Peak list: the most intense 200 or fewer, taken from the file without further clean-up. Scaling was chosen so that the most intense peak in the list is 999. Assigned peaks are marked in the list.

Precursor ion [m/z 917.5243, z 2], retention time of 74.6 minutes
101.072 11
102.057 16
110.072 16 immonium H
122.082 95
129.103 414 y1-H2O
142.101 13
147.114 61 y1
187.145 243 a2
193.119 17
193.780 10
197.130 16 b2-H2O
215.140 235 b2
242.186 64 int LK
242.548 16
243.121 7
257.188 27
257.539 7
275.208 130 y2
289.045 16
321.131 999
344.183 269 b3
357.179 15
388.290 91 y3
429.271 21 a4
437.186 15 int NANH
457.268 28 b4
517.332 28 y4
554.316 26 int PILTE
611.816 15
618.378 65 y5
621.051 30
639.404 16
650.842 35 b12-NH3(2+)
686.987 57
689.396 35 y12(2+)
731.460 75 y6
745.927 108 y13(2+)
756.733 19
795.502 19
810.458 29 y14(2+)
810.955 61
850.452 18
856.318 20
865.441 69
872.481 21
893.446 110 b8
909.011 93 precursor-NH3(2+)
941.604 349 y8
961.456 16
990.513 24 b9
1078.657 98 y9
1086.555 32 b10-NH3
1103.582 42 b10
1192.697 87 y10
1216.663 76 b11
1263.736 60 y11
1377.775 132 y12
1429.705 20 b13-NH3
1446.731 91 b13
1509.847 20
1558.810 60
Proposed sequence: TLEINANHPILTELKK - 0.99
Mods: none; Chemical formula: C82H140N22O25; Calculated monoisotopic mass: 1833.0360 Da; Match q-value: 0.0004

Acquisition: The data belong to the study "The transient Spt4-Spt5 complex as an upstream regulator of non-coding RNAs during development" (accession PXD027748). The origin of the sample is Paramecium tetraurelia. Anti-FLAG M2 agarose immunoprecipitation from whole-cell lysates, glycine or 3xFLAG peptide elution; TCEP reduction, MMTS blocking, trypsin digestion; nanoACQUITY RP-18 nano-LC, 160 min ACN gradient, Q Exactive data-dependent MS/MS. Sample conditions: material: whole-cell extract; time: beginning of sexual cycle (meiosis); medium: WGP medium, then starved; extract: anti-FLAG immunoprecipitate. Digestion of the proteins employed trypsin. Instrument used: Q Exactive.